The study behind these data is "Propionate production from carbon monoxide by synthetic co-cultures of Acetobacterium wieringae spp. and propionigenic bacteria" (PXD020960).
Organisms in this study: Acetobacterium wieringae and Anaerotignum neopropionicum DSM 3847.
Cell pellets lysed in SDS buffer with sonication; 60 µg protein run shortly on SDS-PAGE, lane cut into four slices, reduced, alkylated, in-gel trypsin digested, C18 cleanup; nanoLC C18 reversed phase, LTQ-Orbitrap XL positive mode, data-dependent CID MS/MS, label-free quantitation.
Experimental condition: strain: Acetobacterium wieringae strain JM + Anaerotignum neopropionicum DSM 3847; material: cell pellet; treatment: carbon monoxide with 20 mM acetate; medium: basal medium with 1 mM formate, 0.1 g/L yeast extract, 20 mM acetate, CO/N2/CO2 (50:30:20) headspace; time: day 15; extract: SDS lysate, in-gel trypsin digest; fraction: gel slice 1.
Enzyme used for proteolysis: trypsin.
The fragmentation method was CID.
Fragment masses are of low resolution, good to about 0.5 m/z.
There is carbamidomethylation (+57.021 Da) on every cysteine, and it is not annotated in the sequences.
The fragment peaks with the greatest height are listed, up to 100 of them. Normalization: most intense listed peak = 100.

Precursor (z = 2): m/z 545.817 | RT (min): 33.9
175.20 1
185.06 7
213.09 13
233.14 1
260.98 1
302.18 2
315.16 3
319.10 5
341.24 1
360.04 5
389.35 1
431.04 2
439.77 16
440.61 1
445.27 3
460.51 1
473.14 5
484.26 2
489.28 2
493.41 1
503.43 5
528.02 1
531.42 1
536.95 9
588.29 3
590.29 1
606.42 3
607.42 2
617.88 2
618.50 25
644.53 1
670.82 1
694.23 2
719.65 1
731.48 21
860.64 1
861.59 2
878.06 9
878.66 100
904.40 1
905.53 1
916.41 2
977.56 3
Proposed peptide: IVFIDNTLR (0.99)
Calculated monoisotopic mass: 1089.6182 Da
Matched intensity: 79%
Backbone bonds with an ion: 5 of 8
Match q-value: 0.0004
Neutral mass: 1089.619 Da
Marked peaks: y(7) at 878.66 | y(5) at 618.50 | y(6) at 731.48 | y(7) 2+ at 439.77 | b(2) at 213.09 | parent-H2O 2+ at 536.95 | a(2) at 185.06 | b(3) at 360.04 | b(4) at 473.14 | y(4) at 503.43 | b(5) at 588.29 | a(4) at 445.27 | y(8) at 977.56